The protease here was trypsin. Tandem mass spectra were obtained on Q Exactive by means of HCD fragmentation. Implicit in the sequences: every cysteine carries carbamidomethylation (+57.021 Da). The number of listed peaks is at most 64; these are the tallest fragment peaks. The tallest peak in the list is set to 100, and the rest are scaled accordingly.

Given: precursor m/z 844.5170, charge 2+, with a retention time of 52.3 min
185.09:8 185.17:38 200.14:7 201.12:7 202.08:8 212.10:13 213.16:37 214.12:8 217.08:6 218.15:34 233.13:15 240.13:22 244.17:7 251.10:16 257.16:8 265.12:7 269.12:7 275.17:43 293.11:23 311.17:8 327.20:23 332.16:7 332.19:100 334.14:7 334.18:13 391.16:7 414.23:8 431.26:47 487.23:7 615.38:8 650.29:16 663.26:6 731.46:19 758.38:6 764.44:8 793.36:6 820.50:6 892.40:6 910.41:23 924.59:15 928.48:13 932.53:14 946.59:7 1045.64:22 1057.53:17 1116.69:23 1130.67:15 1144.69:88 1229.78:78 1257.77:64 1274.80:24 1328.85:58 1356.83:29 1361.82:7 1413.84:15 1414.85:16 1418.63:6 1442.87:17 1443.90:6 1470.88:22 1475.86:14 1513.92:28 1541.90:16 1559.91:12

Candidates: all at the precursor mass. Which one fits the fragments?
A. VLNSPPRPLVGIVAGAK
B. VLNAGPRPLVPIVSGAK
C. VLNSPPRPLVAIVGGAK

The peptide is VLNSPPRPLVAIVGGAK (C). Count of matched b and y ions: 15 for A, 9 for B and 19 for C.

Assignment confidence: firm
Fragment assignments: 185.09 (internal SP); 185.17 (a_2); 200.14 (y_2-H2O); 201.12 (y_2-NH3); 202.08 (internal NS); 213.16 (b_2); 214.12 (internal VGG); 218.15 (y_2); 257.16 (y_3-H2O); 275.17 (y_3); 327.20 (b_3); 332.19 (y_4); 414.23 (b_4); 431.26 (y_5); 615.38 (y_7); 764.44 (b_7); 924.59 (y_10); 1116.69 (a_11); 1144.69 (b_11); 1229.78 (a_12); 1257.77 (b_12); 1274.80 (y_13); 1328.85 (a_13); 1356.83 (b_13); 1361.82 (y_14); 1413.84 (b_14); 1414.85 (b_14 M+1); 1470.88 (b_15); 1475.86 (y_15); 1513.92 (a_16); 1541.90 (b_16)